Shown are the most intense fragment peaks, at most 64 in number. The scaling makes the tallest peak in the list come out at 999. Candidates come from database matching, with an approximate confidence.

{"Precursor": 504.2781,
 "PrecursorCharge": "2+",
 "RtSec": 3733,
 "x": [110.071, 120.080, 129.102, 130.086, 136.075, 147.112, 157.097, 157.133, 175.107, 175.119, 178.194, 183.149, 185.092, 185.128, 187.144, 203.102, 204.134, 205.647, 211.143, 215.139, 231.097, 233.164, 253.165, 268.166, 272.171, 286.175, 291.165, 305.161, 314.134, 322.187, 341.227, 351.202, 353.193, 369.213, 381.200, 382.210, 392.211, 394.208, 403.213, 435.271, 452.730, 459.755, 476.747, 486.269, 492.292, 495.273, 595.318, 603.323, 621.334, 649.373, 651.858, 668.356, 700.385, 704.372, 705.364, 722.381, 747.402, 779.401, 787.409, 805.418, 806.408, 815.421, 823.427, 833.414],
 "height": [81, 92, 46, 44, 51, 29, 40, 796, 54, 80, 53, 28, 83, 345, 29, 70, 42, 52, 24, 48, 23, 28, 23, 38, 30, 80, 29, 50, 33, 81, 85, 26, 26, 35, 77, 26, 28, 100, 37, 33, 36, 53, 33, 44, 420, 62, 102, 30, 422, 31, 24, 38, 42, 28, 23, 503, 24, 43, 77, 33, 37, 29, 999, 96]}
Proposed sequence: ALTTEGIFR
Confidence: firm
Next best: nothing close
Formula: C45H74N12O14
Monoisotopic mass: 1006.5447 Da
Precursor error: -3.1 ppm
Matched intensity: 75%
Source protein: Rho GTPase-activating protein 1 (ARHGAP1, Q07960)
Species: Homo sapiens
Neutral mass: 1006.542 Da
Stretches of unproven order: A1-L2
Fragment assignments: 120.080 F immonium | 157.133 a2 | 175.107 internal-TT-CO | 175.119 y1 | 185.092 internal-TT-H2O | 185.128 b2 | 187.144 internal-LT-CO | 203.102 internal-TT | 215.139 internal-LT | 231.097 internal-TE | 268.166 b3-H2O | 286.175 b3 | 305.161 y2-NH3 | 322.187 y2 | 369.213 b4-H2O | 403.213 y7-H2O²⁺ | 435.271 y3 | 459.755 y8-H2O²⁺ | 492.292 y4 | 495.273 prec-H2O²⁺ | 603.323 y5-H2O | 621.334 y5 | 668.356 b7-H2O | 704.372 y6-H2O | 722.381 y6 | 805.418 y7-H2O | 806.408 y7-NH3 | 815.421 b8-H2O | 823.427 y7

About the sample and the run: The sample material stems from Homo sapiens. Conditions of this sample: material: retinal pigment epithelium, organelle-enriched fraction; clinical group: early AMD (Minnesota Grading System stage 2). Proteins were digested with trypsin. The instrument was Orbitrap Fusion Lumos.